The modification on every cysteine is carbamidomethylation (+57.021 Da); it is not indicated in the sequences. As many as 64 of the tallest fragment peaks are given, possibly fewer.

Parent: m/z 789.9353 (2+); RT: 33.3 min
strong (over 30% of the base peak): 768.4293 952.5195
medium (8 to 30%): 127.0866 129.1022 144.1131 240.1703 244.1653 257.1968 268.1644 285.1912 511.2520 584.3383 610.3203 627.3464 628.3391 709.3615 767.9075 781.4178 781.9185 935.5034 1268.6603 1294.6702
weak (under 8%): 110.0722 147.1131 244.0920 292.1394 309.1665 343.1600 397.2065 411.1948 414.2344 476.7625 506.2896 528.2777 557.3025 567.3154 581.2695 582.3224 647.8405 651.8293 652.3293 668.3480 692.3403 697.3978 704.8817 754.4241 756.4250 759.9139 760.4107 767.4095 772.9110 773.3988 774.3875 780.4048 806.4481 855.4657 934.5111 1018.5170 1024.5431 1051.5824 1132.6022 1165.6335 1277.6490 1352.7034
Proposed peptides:
* (+43.01)-KIENVPTGPNNKPK (very high)
Mods: carbamylation on the N-terminus
Theoretical neutral mass: 1577.8526 Da
Mass error: +2.2 ppm
Cleavages seen: 9 of 13
Measured neutral mass: 1577.856 Da
Residues the ladder does not order: K1-I2, P9-K12
Annotation: 129.1022: y(1)-H2O; 144.1131: a(1); 147.1131: y(1); 244.0920: internal-EN; 244.1653: y(2); 257.1968: a(2); 268.1644: b(2)-NH3; 285.1912: b(2); 343.1600: internal-ENV; 397.2065: b(3)-NH3; 414.2344: b(3); 476.7625: y(9)²⁺; 511.2520: b(4)-NH3; 528.2777: b(4); 581.2695: internal-PTGPNN; 610.3203: b(5)-NH3; 627.3464: b(5); 647.8405: y(12)²⁺; 668.3480: b(12)²⁺; 697.3978: y(6); 754.4241: y(7); 781.4178: precursor-NH3²⁺; 781.9185: precursor-NH3²⁺ iso1; 855.4657: y(8); 934.5111: y(9)-H2O; 935.5034: y(9)-NH3; 952.5195: y(9); 1051.5824: y(10); 1165.6335: y(11); 1277.6490: y(12)-NH3; 1294.6702: y(12)

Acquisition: organism=Homo sapiens. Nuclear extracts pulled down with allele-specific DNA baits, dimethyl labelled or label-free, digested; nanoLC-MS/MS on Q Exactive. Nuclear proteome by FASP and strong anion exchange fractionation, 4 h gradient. Recorded for this sample: strain: LoVo. Protease: trypsin. Tandem mass spectra were obtained by HCD.